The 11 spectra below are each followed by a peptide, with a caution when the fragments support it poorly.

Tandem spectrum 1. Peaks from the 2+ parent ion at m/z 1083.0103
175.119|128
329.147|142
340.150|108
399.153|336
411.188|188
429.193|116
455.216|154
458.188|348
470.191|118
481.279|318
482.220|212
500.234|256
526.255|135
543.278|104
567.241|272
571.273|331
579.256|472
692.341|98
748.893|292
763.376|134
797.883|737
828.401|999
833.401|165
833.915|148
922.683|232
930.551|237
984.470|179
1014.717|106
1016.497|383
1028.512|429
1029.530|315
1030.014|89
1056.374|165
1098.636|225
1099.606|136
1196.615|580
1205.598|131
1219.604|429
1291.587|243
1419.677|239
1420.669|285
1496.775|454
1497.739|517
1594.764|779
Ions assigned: 579.256 = y5; 692.341 = y6; 763.376 = y7; 1028.512 = y10; 1196.615 = y12; 1594.764 = y16; 797.883 = y16 2+; 833.401 = y17 2+; 429.193 = b4; 500.234 = b5; 571.273 = b6; 481.279 = y5-H3PO4; 930.551 = y10-H3PO4; 1098.636 = y12-H3PO4; 1496.775 = y16-H3PO4; 748.893 = y16-H3PO4 2+; 340.150 = b3-H2O; 411.188 = b4-H2O; 482.220 = b5-H2O; 543.278 = a6; 329.147 = internal DAAA; 399.153 = internal PGDE; 567.241 = internal PGDEPA
Likeliest peptide: ELDAAAPGDEPAPPAALPS[Phospho]PAK [70%]

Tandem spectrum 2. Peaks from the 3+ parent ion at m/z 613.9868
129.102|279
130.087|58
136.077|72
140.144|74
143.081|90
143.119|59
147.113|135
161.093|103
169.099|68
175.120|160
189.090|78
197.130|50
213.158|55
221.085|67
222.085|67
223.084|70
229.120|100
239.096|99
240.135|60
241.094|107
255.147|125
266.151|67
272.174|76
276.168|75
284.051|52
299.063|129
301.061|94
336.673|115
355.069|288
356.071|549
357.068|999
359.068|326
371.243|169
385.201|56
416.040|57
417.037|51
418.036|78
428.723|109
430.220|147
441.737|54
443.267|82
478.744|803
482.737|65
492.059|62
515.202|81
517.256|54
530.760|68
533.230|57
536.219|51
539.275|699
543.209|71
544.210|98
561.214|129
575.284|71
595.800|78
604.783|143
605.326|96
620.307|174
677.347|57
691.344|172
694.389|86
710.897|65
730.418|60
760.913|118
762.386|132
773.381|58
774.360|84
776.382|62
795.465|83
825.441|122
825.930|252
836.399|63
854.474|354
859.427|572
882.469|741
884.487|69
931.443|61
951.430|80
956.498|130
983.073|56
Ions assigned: 175.120 = y1; 276.168 = y2; 620.307 = y6; 691.344 = y7; 762.386 = y8; 859.427 = y9; 430.220 = y9 2+; 956.498 = y10; 478.744 = y10 2+; 760.913 = y15 2+; 825.441 = y16 2+; 189.090 = b2; 575.284 = b5; 336.673 = b6 2+; 385.201 = b7 2+; 882.469 = b8; 441.737 = b8 2+; 773.381 = b16-NH3 2+; 161.093 = a2; 240.135 = internal PAA; 266.151 = internal PPA
Likeliest peptide: STETRPPLPPAAGGTETR via the M+2 peak [99%]
Calculated monoisotopic mass: 1836.9330 Da

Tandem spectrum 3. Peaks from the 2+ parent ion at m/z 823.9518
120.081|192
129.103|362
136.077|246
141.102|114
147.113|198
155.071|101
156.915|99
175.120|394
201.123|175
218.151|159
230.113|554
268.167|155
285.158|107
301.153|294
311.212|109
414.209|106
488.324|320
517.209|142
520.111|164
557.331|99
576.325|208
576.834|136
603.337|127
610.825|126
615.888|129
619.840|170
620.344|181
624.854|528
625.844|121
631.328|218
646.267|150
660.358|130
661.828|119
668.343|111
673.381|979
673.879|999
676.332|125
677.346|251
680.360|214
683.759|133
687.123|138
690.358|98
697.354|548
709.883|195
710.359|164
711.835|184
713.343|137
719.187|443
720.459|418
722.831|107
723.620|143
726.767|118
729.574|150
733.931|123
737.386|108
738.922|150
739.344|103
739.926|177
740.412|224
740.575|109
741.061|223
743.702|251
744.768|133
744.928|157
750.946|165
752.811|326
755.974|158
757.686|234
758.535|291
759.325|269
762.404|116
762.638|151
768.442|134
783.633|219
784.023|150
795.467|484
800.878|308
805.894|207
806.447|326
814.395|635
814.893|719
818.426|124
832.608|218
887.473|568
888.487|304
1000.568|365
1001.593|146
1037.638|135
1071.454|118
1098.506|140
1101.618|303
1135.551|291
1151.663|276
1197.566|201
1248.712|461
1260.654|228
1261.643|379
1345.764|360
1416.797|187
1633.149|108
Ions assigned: 147.113 = y1; 218.151 = y2; 1151.663 = y10; 576.325 = y10 2+; 1248.712 = y11; 624.854 = y11 2+; 1345.764 = y12; 673.381 = y12 2+; 1416.797 = y13; 230.113 = b2; 301.153 = b3; 129.103 = y1-H2O; 201.123 = y2-NH3; 120.081 = imm(F); 136.077 = imm(Y); 673.879 = y12 2+ isotope
Likeliest peptide: TQAPPPAFYKDVLAK via the M+1 peak [70%]

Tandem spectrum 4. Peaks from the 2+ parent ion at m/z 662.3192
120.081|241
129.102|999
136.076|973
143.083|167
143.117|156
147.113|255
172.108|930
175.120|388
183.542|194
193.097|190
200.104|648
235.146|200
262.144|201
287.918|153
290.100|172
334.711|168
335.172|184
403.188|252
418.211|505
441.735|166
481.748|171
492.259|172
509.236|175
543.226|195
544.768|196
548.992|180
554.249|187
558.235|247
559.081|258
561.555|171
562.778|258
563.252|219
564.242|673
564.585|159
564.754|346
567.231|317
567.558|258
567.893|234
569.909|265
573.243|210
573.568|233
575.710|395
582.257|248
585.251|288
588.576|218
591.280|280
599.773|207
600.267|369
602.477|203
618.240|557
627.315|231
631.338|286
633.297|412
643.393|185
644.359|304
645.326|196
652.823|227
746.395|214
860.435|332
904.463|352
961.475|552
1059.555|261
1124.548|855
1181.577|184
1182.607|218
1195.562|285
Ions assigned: 147.113 = y1; 633.297 = y4; 746.395 = y5; 860.435 = y6; 961.475 = y7; 1124.548 = y8; 562.778 = y8 2+; 1181.577 = y9; 591.280 = y9 2+; 143.083 = b2; 200.104 = b3; 129.102 = y1-H2O; 554.249 = y8-NH3 2+; 172.108 = a3; 136.076 = imm(Y)
Likeliest peptide: AAGYTNIEYH[Carbamidomethyl]K [55%]; AAGYTNIE[Carbamidomethyl]YHK [15%]
Positional isomers that this scan does not fully resolve.

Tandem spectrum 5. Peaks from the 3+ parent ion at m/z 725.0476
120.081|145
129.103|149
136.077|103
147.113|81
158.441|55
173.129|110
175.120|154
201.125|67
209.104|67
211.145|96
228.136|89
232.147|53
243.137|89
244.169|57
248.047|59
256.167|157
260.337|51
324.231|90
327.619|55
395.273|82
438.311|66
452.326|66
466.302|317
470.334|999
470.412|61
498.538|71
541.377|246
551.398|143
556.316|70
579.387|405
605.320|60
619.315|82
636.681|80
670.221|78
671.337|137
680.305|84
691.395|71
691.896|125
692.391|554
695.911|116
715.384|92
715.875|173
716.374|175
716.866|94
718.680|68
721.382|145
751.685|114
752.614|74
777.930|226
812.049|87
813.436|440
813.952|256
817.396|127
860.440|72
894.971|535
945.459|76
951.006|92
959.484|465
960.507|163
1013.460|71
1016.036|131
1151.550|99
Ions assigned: 147.113 = y1; 556.316 = y9 2+; 721.382 = y12 2+; 777.930 = y13 2+; 813.436 = y14 2+; 894.971 = y15 2+; 959.484 = y16 2+; 1016.036 = y17 2+; 256.167 = b3; 619.315 = b6; 129.103 = y1-H2O; 605.320 = y10-NH3 2+; 136.077 = imm(Y)
Likeliest peptide: AAIEYAITNDRDSVTLVH[Carbamidomethyl]K [35%]; AAIEYAITNDRD[Carbamidomethyl]SVTLVHK [5%]
Positional isomers that this scan does not fully resolve.

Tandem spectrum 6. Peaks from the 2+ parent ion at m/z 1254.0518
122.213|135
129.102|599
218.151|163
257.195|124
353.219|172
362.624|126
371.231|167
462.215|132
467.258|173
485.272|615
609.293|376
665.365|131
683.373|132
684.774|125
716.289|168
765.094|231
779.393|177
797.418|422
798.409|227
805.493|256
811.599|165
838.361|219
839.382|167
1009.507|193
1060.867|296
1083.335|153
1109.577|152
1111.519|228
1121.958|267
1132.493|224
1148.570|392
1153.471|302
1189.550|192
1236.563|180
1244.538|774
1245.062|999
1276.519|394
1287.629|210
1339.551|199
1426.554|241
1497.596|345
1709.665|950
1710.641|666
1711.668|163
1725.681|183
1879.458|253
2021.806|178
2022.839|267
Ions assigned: 218.151 = y2; 462.215 = y4; 609.293 = y5; 838.361 = y8; 1153.471 = y11; 1339.551 = y13; 1426.554 = y14; 1497.596 = y15; 1709.665 = y17; 2021.806 = y20; 1132.493 = y22 2+; 371.231 = b3; 485.272 = b4; 683.373 = b6; 797.418 = b7; 1009.507 = b9; 129.102 = y1-H2O; 353.219 = b3-H2O; 467.258 = b4-H2O; 665.365 = b6-H2O; 779.393 = b7-H2O; 1244.538 = precursor-H2O 2+
Likeliest peptide: ELKNPTNPDASGEGEEGGDFDEAK via the M+1 peak [99%]
Calculated monoisotopic mass: 2505.0779 Da

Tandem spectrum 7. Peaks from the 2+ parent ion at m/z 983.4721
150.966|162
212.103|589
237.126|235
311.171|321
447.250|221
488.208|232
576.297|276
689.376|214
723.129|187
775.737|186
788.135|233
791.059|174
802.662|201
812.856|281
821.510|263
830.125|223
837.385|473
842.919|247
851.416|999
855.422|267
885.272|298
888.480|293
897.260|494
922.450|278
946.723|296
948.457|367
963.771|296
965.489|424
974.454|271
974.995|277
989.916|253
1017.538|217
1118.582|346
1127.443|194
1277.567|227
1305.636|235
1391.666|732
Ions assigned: 447.250 = y4; 576.297 = y5; 689.376 = y6; 888.480 = y8; 1017.538 = y9; 1118.582 = y10; 1391.666 = y13; 851.416 = y16 2+; 1277.567 = b12; 842.919 = y16-NH3 2+; 237.126 = a2; 974.454 = precursor-H2O 2+; 311.171 = internal PNV
Likeliest peptide: YTPNVSDATEAQIQ[Deamidated]QATK [80%]; YTPNVSDATEAQIQQ[Deamidated]ATK [10%]
Positional isomers that this scan does not fully resolve.

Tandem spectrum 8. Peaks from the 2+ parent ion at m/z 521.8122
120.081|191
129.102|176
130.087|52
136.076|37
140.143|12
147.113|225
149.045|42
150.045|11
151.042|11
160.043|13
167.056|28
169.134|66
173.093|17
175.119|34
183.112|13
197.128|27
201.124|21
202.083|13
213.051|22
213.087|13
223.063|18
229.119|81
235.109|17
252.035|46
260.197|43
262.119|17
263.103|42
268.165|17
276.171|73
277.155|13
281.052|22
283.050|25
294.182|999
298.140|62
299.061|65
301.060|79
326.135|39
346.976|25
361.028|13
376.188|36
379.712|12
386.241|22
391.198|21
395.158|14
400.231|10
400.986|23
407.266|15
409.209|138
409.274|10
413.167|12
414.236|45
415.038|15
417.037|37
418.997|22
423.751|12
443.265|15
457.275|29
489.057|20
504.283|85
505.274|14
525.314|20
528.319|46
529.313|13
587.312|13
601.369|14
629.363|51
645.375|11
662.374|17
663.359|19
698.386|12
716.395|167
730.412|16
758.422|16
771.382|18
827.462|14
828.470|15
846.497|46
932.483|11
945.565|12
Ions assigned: 147.113 = y1; 260.197 = y2; 525.314 = y4; 662.374 = y5; 846.497 = y7; 423.751 = y7 2+; 945.565 = y8; 197.128 = b2; 268.165 = b3; 129.102 = y1-H2O; 130.087 = y1-NH3; 169.134 = a2
Likeliest peptide: PVALHHQLK [90%]
Calculated monoisotopic mass: 1041.6083 Da

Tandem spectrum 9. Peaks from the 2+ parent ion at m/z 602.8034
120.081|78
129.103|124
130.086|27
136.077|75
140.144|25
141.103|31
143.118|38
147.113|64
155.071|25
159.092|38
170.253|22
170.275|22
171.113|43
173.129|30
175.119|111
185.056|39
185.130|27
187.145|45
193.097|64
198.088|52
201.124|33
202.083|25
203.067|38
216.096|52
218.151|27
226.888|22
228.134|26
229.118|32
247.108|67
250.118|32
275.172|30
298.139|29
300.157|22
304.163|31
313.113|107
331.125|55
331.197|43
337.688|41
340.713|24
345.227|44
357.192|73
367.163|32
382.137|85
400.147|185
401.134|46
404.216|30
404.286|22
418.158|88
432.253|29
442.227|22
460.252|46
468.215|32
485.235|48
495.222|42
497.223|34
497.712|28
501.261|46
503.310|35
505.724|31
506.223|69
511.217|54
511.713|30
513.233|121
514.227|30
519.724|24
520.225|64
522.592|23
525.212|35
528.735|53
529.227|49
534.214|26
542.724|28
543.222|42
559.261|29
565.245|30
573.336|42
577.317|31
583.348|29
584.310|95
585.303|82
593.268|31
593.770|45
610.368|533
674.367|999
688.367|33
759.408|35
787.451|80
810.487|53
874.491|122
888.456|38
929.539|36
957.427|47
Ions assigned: 175.119 = y1; 577.317 = y5; 674.367 = y6; 337.688 = y6 2+; 787.451 = y7; 874.491 = y8; 203.067 = b2; 331.125 = b3; 418.158 = b4; 610.368 = y6-CH4SO; 810.487 = y8-CH4SO; 185.056 = b2-H2O; 313.113 = b3-H2O; 400.147 = b4-H2O; 401.134 = b4-NH3; 513.233 = b5-H2O
Likeliest peptide: N[Deamidated]SQSIPAAM[Oxidation]LR [90%]; NSQ[Deamidated]SIPAAM[Oxidation]LR [5%]
Positional isomers that this scan does not fully resolve.
Calculated monoisotopic mass: 1203.5918 Da

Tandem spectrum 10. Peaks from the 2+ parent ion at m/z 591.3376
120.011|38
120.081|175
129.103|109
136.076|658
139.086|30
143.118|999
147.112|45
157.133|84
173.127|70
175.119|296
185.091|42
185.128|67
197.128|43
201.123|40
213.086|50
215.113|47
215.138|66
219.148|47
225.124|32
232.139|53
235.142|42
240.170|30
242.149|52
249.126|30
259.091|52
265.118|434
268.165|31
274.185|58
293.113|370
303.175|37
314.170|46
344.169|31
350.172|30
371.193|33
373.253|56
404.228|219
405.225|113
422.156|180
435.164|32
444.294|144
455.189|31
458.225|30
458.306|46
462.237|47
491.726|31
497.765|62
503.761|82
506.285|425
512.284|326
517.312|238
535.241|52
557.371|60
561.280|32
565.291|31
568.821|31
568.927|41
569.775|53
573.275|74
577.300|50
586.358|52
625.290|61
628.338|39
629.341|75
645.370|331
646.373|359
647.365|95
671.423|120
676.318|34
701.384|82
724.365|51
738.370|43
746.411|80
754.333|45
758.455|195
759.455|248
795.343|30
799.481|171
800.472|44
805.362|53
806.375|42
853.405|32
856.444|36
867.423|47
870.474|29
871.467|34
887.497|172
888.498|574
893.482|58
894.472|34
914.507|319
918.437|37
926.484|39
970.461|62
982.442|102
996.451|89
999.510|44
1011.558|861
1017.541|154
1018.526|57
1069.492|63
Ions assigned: 175.119 = y1; 274.185 = y2; 373.253 = y3; 444.294 = y4; 557.371 = y5; 671.423 = y6; 799.481 = y7; 914.507 = y8; 1011.558 = y9; 506.285 = y9 2+; 268.165 = b2; 625.290 = b5; 738.370 = b6; 497.765 = y9-NH3 2+; 143.118 = a1; 240.170 = a2; 455.189 = internal PDQN
Likeliest peptide: [Carbamidomethyl]-LPDQNIAVVR [90%]
Calculated monoisotopic mass: 1180.6564 Da

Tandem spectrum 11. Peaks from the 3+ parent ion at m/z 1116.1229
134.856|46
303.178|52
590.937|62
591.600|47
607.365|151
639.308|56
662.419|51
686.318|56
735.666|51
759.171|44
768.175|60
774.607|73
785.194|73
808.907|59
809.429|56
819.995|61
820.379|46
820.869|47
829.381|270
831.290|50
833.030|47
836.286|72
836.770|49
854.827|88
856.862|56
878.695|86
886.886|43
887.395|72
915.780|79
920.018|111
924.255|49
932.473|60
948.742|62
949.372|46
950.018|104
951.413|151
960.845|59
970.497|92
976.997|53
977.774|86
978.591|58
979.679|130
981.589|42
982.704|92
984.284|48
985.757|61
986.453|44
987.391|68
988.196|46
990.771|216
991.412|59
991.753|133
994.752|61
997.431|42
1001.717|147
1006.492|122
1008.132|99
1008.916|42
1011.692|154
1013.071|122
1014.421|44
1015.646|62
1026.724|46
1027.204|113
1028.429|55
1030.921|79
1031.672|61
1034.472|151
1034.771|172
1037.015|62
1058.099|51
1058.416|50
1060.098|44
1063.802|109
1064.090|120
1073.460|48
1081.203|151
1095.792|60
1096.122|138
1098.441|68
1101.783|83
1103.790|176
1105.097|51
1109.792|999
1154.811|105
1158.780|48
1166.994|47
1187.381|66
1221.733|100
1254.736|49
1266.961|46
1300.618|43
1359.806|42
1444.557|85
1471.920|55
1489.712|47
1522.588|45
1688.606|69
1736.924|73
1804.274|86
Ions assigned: 303.178 = y3; 829.381 = y15 2+; 886.886 = y16 2+; 951.413 = y17 2+; 1008.916 = y18 2+; 1073.460 = y19 2+; 1444.557 = b12; 1688.606 = b14; 987.391 = b16 2+; 820.379 = y15-H2O 2+; 820.869 = y15-NH3 2+; 836.286 = b14-NH3 2+; 1109.792 = precursor-H2O 3+; 887.395 = y16 2+ isotope
Likeliest peptide: EDEERPEEEGEDEDEREEGGGEREPEGAR via the M+1 peak [90%]
Calculated monoisotopic mass: 3344.3421 Da

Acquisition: Protease used: trypsin. The peptide ions were fragmented by HCD; the mass spectrometer was LTQ Orbitrap Elite.